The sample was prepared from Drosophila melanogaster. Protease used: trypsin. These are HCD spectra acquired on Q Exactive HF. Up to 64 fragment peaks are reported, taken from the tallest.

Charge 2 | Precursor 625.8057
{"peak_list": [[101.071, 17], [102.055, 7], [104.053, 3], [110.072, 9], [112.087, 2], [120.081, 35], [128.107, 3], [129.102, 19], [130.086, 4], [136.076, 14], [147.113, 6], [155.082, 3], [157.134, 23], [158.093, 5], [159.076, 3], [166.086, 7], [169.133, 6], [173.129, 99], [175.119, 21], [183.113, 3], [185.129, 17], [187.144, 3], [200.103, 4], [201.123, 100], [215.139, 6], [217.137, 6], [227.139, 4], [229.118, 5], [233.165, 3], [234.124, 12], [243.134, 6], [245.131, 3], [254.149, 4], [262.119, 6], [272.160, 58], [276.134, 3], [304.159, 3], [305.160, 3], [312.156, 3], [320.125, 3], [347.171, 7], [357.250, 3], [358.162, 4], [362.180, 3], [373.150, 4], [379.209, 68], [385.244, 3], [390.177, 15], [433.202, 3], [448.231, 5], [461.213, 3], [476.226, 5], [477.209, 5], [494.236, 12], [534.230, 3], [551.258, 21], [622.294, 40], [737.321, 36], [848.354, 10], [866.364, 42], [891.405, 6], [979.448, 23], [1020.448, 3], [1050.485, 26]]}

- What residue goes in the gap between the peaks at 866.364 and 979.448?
  The two peaks differ by 113.084; this matches leucine or isoleucine (L/I), residue mass 113.084.

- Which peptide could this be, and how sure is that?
  SLALEDAGN[Deamidated]GFR, probability 99%

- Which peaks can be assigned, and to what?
  201.123 [b2], 173.129 [a2], 379.209 [y3], 272.160 [b3], 866.364 [y8], 622.294 [y6], 737.321 [y7], 120.081 [imm F], 1050.485 [y10], 157.134 [LA-CO internal], 979.448 [y9], 175.119 [y1], 551.258 [y5], 185.129 [LA internal], 494.236 [y4], 848.354 [y8-H2O], 102.055 [imm E], 215.139 [LE-CO internal], 243.134 [LE internal], 158.093 [y1-NH3], 477.209 [y4-NH3], 476.226 [y4-H2O], 254.149 [b3-H2O], 358.162 [LED internal], 357.250 [a4], 385.244 [b4], 305.160 [y2-NH3], 183.113 [b2-H2O], 362.180 [y3-NH3], 320.125 [N[Deamidated]GF internal], 534.230 [y5-NH3], 112.087 [imm R-NH3]

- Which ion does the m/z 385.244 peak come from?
  The ion observed at m/z 385.244 is b4. It represents the first 4 residues (SLAL), charge 1+.

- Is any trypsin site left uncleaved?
  No.

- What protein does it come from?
  La-related protein 1 (larp, Q9VAW5), residues 1394 to 1405; the same sequence is also encoded elsewhere (other genes: 1).

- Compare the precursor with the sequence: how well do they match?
  The deviation from the calculated m/z of 625.8042 is +2.4 ppm.